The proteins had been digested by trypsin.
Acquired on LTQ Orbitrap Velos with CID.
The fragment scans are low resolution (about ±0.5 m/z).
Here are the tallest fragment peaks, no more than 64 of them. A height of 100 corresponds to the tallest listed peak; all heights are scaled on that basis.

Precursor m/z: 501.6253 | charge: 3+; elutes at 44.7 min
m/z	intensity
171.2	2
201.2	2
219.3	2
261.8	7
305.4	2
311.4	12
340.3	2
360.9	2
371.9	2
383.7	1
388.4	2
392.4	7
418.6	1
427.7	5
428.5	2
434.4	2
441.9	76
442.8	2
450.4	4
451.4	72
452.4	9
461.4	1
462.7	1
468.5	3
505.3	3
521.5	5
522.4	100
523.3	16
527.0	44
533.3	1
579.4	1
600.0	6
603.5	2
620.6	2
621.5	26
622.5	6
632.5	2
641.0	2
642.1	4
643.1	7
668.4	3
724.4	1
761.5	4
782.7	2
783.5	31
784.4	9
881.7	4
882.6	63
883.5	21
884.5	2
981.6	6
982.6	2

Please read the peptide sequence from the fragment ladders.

At charge 3+, a precursor m/z of 501.6253 gives a neutral mass of 1501.854 Da.

y ladder (C-terminus first), start = water + proton (19.018):
y1 451.4: +432.4 = K(+304.21)
y2 522.4: +71.0 = A
y3 621.5: +99.1 = V
From the last y ion to the whole peptide (MH+): 881.4 = a gap that this step does not resolve

Here is the b series, read from the N-terminus and starting from a proton (1.007):
b(n) 668.4: +667.4 = a gap that this step does not resolve
b(n) 783.5: +115.1 = D
b(n) 882.6: +99.1 = V
b(n) 981.6: +99.0 = V
Delta mass, final b ion to full peptide (MH+ minus water): 503.3 = a gap consistent with A + K(+304.21)

Result: <667.4>DVVAK[iTRAQ8plex], incomplete where a mass is shown.

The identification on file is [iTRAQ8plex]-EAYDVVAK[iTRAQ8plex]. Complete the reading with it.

[iTRAQ8plex]-EAY accounts for the 667.4 gap (calc. 667.348).
The whole peptide comes to 1501.860 Da, against 1501.854 measured.

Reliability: 99%
Peak assignments:
y1	451.4
y2	522.4
y2^2	261.8
y3	621.5
y3^2	311.4
y4^2	360.9
b3	668.4
b4	783.5
b4^2	392.4
b5	882.6
b5^2	441.9
b6	981.6
b7^2	527.0
y1 isotope	452.4
y2 isotope	523.3
y3 isotope	622.5
b4 isotope	784.4
b5 isotope	883.5
b6 isotope	982.6